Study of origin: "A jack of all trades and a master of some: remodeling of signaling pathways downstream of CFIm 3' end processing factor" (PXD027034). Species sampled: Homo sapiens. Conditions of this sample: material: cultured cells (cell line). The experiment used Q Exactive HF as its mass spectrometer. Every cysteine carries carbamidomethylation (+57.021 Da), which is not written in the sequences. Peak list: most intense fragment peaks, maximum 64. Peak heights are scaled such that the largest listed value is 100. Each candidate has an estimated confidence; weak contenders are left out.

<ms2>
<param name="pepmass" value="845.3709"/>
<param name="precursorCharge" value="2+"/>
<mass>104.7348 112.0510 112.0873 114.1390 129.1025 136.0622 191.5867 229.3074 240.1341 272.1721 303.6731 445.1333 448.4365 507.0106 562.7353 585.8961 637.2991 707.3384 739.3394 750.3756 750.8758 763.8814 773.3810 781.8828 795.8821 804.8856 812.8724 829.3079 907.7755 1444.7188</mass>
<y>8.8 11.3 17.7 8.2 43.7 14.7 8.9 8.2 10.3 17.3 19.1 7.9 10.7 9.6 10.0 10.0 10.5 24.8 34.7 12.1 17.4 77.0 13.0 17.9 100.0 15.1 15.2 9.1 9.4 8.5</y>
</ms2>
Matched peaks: nothing assigned
Leading candidate: unassigned
Observed mass: 1688.727 Da